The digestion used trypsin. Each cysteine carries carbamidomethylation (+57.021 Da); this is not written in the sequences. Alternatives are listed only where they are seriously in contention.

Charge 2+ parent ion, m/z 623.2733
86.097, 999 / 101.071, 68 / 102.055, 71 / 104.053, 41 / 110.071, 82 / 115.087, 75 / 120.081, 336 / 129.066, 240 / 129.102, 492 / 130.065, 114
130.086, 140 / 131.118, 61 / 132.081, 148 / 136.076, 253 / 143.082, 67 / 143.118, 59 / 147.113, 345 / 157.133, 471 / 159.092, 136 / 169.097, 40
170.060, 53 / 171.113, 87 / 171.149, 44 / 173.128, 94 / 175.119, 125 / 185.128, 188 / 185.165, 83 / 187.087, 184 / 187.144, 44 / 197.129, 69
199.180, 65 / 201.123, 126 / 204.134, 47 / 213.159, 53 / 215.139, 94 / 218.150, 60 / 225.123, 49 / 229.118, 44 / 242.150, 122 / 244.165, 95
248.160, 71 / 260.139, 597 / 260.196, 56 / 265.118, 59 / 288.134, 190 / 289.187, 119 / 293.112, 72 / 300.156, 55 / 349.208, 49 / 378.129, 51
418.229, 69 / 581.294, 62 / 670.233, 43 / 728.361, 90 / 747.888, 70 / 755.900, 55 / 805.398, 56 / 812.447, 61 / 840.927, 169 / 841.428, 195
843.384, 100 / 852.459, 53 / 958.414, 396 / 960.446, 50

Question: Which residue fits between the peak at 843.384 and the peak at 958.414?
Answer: Gap 115.030: aspartate (D), residue mass 115.027.

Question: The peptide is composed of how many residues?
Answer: The peptide has 10 residues.

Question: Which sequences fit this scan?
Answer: TWDDFYEAAK, 99%

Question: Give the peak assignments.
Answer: 260.139 = a(2), 129.102 = y(1)-H2O, 958.414 = y(8), 147.113 = y(1), 120.081 = imm. F, 136.076 = imm. Y, 288.134 = b(2), 130.086 = y(1)-NH3, 159.092 = imm. W, 201.123 = y(2)-NH3, 289.187 = y(3), 843.384 = y(7), 728.361 = y(6), 102.055 = imm. E, 418.229 = y(4), 581.294 = y(5), 218.150 = y(2), 378.129 = internal-DDF

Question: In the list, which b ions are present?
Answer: b2.

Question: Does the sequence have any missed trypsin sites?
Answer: No missed cleavages.

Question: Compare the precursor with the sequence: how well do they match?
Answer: Since the calculated m/z is 623.2748, the error works out to -2.3 ppm.